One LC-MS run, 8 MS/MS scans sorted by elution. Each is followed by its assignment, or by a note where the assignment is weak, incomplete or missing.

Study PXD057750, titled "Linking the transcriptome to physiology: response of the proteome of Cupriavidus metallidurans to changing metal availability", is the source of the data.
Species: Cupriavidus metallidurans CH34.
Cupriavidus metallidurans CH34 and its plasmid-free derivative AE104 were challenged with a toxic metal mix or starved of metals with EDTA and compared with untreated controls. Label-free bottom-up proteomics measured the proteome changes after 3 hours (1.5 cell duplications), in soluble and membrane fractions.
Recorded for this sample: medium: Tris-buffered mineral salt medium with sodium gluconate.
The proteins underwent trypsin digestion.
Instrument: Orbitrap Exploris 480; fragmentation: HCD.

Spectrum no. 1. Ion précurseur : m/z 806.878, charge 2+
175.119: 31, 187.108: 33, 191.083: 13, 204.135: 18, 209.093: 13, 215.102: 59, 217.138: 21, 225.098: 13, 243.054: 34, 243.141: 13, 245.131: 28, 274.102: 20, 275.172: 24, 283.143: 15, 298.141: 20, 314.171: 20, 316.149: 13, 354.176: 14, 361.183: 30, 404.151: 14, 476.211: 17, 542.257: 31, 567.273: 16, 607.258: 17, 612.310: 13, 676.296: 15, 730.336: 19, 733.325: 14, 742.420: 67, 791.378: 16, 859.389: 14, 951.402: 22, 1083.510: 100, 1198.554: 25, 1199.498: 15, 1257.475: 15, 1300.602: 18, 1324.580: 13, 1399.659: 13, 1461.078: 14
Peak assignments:
y4: 567.273
y5: 730.336
y8: 1083.510
y8 2+: 542.257
b2: 215.102
b3: 314.171
a2: 187.108
internal DVT-H2O: 298.141
internal DVT: 316.149
internal PQQ: 354.176
Potential peptides:
1. VDVTDPQQYEQYK (high, 99%)

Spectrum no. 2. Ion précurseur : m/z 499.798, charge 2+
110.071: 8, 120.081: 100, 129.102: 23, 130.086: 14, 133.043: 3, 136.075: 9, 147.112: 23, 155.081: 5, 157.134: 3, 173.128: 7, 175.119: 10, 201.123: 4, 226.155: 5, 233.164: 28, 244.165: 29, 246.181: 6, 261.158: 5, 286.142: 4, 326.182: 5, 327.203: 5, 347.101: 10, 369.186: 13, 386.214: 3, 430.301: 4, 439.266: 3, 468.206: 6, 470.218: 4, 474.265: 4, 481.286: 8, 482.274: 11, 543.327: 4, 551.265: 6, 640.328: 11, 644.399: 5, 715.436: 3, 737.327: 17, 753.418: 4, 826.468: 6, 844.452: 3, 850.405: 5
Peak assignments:
y1: 147.112
y2: 246.181
y4: 430.301
y6: 644.399
y7: 715.436
b2: 201.123
b5: 470.218
b7: 640.328
b8: 753.418
y1-H2O: 129.102
y1-NH3: 130.086
a2: 173.128
Potential peptides:
1. SLT[Dehydrated]ADVALVK (fairly high, 85%)

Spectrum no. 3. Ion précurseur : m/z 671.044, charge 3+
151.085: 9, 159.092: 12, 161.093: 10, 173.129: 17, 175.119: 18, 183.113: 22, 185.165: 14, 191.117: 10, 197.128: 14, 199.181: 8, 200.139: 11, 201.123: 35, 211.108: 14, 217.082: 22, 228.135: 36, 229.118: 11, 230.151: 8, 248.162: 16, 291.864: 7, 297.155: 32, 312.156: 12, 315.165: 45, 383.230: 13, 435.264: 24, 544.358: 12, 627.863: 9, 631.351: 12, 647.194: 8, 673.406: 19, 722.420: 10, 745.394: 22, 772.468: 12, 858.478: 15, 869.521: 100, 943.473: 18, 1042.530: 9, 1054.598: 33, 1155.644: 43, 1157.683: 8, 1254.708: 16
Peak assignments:
y1: 175.119
y4: 544.358
y5: 673.406
y6: 772.468
y7: 869.521
y7 2+: 435.264
y9: 1054.598
y10: 1155.644
y11: 1254.708
y11 2+: 627.863
b2: 228.135
b3: 315.165
b2-NH3: 211.108
b3-H2O: 297.155
a2: 200.139
internal SI-CO: 173.129
internal SI-H2O: 183.113
internal PV: 197.128
internal SI: 201.123
internal SE: 217.082
internal EV: 229.118
Potential peptides:
1. LNSILSEVTGQPVEK[Carbamidomethyl]IAR (medium, 70%)

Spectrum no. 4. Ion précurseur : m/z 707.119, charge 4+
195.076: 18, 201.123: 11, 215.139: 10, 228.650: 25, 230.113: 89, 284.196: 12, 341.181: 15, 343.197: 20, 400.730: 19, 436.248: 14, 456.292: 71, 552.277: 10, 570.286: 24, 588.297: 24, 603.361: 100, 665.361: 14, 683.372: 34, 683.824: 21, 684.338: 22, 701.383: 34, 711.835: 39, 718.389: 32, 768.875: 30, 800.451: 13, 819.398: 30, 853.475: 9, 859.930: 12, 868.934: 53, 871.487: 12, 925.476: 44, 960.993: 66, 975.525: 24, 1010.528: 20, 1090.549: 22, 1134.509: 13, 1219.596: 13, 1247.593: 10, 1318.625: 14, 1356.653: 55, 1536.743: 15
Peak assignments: no ion series assigned
Potential peptides: no confident match

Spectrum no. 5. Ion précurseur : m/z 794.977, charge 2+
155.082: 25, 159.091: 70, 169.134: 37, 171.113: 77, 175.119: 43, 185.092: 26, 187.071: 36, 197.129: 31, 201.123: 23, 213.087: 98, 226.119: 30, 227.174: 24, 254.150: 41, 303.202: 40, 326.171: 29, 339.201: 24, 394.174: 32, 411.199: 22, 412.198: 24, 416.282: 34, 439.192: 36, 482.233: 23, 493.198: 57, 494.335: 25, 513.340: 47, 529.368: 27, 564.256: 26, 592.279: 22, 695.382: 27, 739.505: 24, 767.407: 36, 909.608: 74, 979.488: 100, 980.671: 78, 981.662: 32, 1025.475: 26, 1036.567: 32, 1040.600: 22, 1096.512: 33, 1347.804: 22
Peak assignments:
y3: 303.202
y4: 416.282
y5: 529.368
y7: 739.505
y9: 909.608
y14: 1347.804
b2: 171.113
b6-NH3: 493.198
b7-NH3: 592.279
internal AIGP: 339.201
internal PILLG: 494.335
Potential peptides:
1. VAAGN[Ammonia-loss]NVAIGPILLGVK (very low, 20%)
2. VAAGNN[Ammonia-loss]VAIGPILLGVK (very low, 20%)
Localization is not certain.

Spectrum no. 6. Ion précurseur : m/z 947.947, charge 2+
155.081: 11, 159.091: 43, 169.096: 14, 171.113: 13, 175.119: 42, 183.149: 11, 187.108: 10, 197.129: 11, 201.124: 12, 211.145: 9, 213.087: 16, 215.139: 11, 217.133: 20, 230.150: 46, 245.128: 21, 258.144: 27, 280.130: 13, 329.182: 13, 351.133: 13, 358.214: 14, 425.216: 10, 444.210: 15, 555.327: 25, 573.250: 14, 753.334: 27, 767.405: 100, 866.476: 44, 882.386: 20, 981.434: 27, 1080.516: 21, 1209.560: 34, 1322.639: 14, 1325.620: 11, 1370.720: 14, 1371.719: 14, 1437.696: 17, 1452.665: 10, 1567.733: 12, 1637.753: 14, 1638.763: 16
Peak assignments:
y1: 175.119
y6: 753.334
y7: 882.386
y8: 981.434
y9: 1080.516
y10: 1209.560
y11: 1322.639
y14: 1637.753
b2: 258.144
b3: 329.182
b4: 444.210
b5: 573.250
a2: 230.150
y14 isotope: 1638.763
Potential peptides:
1. [Carbamidomethyl]-SLADELEVVEGMQFDR (medium, 70%)

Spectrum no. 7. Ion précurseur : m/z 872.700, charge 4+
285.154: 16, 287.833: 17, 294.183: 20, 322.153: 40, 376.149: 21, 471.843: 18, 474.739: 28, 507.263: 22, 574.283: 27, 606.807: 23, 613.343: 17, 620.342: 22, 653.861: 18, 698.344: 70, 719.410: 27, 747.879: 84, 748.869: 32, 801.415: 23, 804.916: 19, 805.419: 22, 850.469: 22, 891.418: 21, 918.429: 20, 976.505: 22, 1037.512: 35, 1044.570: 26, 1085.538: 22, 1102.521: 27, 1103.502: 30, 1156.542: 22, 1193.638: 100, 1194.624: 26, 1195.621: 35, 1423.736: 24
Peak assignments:
y4: 507.263
y5: 620.342
y6: 719.410
y10: 1193.638
b3: 322.153
b8: 891.418
b10: 1102.521
b13 2+: 698.344
b14 2+: 747.879
b18 2+: 976.505
internal PPV: 294.183
Potential peptides:
1. SPHGDLHFPNPPVVLSEQITQPYDVVLLSC[Carbamidomethyl]K selected as M+1 (fairly high, 90%)

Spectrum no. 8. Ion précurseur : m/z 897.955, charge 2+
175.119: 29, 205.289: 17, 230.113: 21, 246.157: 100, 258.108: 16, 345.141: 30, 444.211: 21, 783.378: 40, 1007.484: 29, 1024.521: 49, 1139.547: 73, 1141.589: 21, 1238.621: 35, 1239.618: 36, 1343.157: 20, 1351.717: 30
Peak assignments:
y1: 175.119
y2: 246.157
y7: 783.378
y9: 1024.521
y10: 1139.547
y11: 1238.621
y12: 1351.717
b5: 444.211
y9-NH3: 1007.484
internal SAA: 230.113
internal DSAA: 345.141
y11 isotope: 1239.618
Potential peptides:
1. VDSAALVDQLGAFFDAR (fairly high, 90%)